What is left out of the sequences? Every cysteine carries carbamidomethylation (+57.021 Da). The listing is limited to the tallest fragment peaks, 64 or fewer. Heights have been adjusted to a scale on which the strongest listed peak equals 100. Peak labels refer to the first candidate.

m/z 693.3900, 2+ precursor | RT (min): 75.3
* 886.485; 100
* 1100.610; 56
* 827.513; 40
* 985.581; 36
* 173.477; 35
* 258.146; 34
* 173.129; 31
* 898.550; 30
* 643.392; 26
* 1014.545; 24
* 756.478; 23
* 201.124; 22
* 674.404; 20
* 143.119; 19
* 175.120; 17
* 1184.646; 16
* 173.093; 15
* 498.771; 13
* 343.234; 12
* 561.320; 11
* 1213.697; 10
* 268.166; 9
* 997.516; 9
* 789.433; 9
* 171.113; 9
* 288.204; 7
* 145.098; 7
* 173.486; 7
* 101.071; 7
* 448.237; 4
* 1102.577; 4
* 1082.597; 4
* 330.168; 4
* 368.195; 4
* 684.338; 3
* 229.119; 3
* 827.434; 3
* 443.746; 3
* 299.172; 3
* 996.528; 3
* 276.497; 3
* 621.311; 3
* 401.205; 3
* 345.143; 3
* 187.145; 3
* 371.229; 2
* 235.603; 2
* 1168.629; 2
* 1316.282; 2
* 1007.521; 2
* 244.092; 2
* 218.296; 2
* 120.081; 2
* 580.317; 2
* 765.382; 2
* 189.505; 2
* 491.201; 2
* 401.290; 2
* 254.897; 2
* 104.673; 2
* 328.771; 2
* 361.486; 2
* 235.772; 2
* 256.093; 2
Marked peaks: y1 (175.120) | y2 (288.204) | y3 (401.290) | y5 (643.392) | y6 (756.478) | y7 (827.513) | y8 (898.550) | y9 (985.581) | y10 (1100.610) | y11 (1213.697) | b2 (173.093) | b4 (401.205) | y10-H2O (1082.597) | b3-H2O (268.166) | a2 (145.098) | int AIN (299.172) | int TID (330.168) | int DSAA (345.143) | imm(Q) (101.071)
Potential peptides:
* ATIDSAAINQLLR (confidence 0.99)
Modified residues: none
Error: -1.4 ppm
Share of listed intensity explained: 41%
Protein match: histidine kinase (DVU_3216, Q726D7)
Species: Nitratidesulfovibrio vulgaris
Stretches of unproven order: A1-T2, N9-Q10
Likely also present: SIGIQPDIILCR (2+, m/z 692.88): b2 (201.124) | b3 (258.146) | b4 (371.229) | y3 (448.237) | y4 (561.320) | y5 (674.404) | y6 (789.433) | y7 (886.485) | y8 (1014.545) | y10 (1184.646)

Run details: In terms of species, the sample is from Nitratidesulfovibrio vulgaris str. Hildenborough. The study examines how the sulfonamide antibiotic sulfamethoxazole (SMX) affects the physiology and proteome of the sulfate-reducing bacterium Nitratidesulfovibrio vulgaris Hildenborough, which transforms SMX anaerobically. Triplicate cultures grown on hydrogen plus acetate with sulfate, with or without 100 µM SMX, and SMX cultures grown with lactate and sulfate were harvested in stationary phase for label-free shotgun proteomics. Digestion of the proteins employed trypsin. Fragmentation: HCD; instrument: Orbitrap Fusion.